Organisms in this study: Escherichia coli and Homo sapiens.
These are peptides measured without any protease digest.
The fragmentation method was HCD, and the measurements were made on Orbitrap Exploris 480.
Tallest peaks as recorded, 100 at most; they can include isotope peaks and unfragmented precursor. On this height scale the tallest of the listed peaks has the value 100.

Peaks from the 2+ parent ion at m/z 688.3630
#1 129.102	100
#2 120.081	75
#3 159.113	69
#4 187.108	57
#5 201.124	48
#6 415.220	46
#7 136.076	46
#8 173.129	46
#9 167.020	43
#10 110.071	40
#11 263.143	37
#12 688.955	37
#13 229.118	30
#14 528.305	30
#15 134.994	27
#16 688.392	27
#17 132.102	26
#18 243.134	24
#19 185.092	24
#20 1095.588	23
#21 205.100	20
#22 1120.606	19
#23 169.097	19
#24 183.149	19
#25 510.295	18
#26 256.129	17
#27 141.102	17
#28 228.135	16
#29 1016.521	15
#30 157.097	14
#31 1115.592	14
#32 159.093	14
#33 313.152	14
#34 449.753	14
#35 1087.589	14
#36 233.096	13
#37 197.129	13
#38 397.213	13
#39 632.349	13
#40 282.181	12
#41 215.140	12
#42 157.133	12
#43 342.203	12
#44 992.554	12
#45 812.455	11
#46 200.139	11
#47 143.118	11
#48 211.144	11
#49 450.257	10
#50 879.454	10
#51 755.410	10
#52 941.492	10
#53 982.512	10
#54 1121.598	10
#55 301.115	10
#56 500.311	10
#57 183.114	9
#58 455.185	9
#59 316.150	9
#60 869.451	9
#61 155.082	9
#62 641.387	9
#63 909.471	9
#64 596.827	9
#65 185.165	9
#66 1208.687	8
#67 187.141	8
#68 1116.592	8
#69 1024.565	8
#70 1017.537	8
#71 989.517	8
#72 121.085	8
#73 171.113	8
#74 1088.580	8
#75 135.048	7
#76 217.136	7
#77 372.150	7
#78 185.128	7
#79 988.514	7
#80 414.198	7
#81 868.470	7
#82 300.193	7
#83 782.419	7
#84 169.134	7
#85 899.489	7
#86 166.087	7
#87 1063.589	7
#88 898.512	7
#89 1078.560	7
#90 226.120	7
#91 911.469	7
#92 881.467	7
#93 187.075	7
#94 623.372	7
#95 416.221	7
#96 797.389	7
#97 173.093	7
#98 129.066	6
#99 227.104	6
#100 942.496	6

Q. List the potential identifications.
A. SVIDIINGEATML
Reliability: 0.99

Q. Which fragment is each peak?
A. y1 132.10 | a2 159.11 | b2-H2O 169.10 | b2 187.11 | y2 263.14 | b3-H2O 282.18 | b3 300.19 | NGE internal 301.12 | IDI internal 342.20 | NGEA internal 372.15 | b4-H2O 397.21 | INGE internal 414.20 | b4 415.22 | b4 M+1 416.22 | a5 500.31 | b5-H2O 510.30 | b5 528.31 | b6-H2O 623.37 | b6 641.39 | b8 812.46 | b9 941.49 | b9 M+1 942.50

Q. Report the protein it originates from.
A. COP9 signalosome complex subunit 6 (COPS6, Q7L5N1, Homo sapiens), residues 170 to 182.

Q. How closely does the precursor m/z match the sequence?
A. The m/z should be 688.3605 in theory, so the error is +3.6 ppm.